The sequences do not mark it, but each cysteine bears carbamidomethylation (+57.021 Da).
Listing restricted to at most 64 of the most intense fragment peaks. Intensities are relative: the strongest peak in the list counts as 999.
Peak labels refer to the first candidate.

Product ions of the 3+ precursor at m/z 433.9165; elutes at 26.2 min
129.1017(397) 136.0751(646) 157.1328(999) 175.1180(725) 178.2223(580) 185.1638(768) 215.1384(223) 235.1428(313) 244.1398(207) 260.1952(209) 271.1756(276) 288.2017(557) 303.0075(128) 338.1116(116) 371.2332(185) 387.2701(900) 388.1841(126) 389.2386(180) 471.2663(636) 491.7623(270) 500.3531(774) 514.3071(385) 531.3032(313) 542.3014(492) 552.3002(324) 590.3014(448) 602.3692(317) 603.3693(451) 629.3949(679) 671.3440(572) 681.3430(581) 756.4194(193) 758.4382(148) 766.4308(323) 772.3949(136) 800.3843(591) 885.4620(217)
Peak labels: {"y1": 175.1180, "y2": 288.2017, "y3": 387.2701, "y4": 500.3531, "y5": 629.3949, "y6": 758.4382, "b2": 244.1398, "b4": 471.2663, "b5": 542.3014, "b6": 671.3440, "b7": 800.3843, "y2-17": 271.1756, "a5": 514.3071, "a7": 772.3949}
Interpretation: SRVQAEELVLR
Reliability: confident
Elemental formula: C55H98N18O18 | Calculated monoisotopic mass: 1298.7306 Da | Precursor mass error: -2.3 ppm | Matched intensity: 46% | Backbone bonds with an ion: 8 of 10 | Stretches of unproven order: S1-R2, V3-Q4

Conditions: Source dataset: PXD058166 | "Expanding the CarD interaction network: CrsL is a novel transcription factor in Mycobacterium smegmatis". Species: Mycolicibacterium smegmatis. Conditions of this sample: material: cells; genotype: CarD-FLAG; treatment: anhydrotetracycline induction; dose: 1 ng/mL anhydrotetracycline; time: stationary phase (24 h); medium: Middlebrook 7H9 with 0.2% glycerol and 0.05% Tween 80; extract: anti-FLAG immunoprecipitation eluate. Digest: trypsin. Acquired on Orbitrap Fusion Lumos with HCD.